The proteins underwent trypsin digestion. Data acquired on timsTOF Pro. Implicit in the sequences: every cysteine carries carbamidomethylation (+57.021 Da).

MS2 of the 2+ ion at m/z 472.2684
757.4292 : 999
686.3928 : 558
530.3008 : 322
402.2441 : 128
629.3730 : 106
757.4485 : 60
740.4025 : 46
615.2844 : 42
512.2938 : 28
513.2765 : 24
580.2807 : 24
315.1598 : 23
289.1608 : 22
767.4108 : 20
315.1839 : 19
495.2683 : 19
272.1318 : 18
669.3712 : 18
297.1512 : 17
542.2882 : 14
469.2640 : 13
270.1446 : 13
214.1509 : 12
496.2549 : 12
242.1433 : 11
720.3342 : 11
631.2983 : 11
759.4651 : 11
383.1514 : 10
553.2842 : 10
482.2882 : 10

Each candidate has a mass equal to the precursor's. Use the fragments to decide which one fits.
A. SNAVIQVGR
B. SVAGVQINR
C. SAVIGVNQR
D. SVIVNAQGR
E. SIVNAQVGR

B
The number of matched b and y ions is 0 for A, 8 for B, 1 for C, 1 for D and 1 for E.

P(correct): 99%
Fragment assignments:
y2-NH3+	272.1318
y2+	289.1608
b4-H2O+	297.1512
y5++	315.1839
y3+	402.2441
y4-H2O+	512.2938
y4-NH3+	513.2765
y4+	530.3008
b6+	542.2882
y5+	629.3730
y6-NH3+	669.3712
y6+	686.3928
y7-NH3+	740.4025
y7+	757.4292